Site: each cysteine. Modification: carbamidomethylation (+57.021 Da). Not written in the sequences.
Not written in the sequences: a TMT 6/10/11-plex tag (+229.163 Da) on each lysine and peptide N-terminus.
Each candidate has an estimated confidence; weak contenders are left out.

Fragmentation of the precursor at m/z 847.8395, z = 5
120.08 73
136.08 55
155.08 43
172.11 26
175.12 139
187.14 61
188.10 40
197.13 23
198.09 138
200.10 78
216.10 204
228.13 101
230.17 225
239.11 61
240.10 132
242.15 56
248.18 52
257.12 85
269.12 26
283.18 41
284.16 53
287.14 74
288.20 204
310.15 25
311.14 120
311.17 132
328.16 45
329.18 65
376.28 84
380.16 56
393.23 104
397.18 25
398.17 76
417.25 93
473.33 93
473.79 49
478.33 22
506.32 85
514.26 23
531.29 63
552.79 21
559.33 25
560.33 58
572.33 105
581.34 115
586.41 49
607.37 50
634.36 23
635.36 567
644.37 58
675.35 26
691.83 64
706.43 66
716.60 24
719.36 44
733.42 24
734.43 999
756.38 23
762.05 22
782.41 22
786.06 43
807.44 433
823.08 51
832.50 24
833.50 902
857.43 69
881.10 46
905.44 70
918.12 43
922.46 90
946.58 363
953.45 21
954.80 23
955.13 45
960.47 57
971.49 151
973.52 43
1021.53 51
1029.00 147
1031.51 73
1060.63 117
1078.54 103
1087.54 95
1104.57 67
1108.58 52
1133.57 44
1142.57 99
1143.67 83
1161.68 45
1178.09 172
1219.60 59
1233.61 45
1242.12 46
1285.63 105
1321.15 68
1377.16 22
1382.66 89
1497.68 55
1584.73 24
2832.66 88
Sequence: YLEVVLNTLQQASQAQVDKSDYDM(ox)VDYLNELR
Reliability: secure
Elemental formula: C180[13C]8H298N44[15N]2O62S
Theoretical neutral mass: 4234.1509 Da
Error: +2.4 ppm
Intensity explained: 64%
Bond coverage: 15 of 31
Source protein: Importin subunit beta-1 (KPNB1, Q14974)
Order taken from the database: L9-M24, N29-E30
Assignments:
- immonium Y, 136.08
- internal-QA-CO, 172.11
- y1, 175.12
- internal-NT-CO, 188.10
- internal-NT-H2O, 198.09
- internal-QA, 200.10
- internal-NT, 216.10
- internal-LN, 228.13
- tag ion, 230.17
- internal-LQ, 242.15
- internal-QQ, 257.12
- internal-QAS-H2O, 269.12
- internal-QAS, 287.14
- y2, 288.20
- internal-LNT-H2O, 311.17
- internal-QQA, 328.16
- internal-LNT, 329.18
- b1, 393.23
- a2, 478.33
- b2, 506.32
- y4-NH3, 514.26
- y4, 531.29
- internal-DKS, 560.33
- a3, 607.37
- b3, 635.36
- y5, 644.37
- internal-DKSD, 675.35
- a4, 706.43
- b4, 734.43
- y6, 807.44
- b5, 833.50
- y7-NH3, 905.44
- y7, 922.46
- b6, 946.58
- y8, 1021.53
- b7, 1060.63
- y9-CH4SO, 1104.57
- b8-H2O, 1143.67
- b8, 1161.68
- y10-CH4SO, 1219.60
- y11-CH4SO, 1382.66
- y12-CH4SO, 1497.68
- y13-CH4SO, 1584.73

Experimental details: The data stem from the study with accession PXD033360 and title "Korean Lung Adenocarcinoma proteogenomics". The sample originates from Homo sapiens. Sample details: material: lung tissue; clinical group: never-smoker lung adenocarcinoma without EGFR or ALK alteration; extract: tryptic peptides, high-pH reversed-phase fraction, global proteome; fraction: 19. Enzyme: trypsin. The peptide ions were fragmented by HCD; the mass spectrometer was Q Exactive.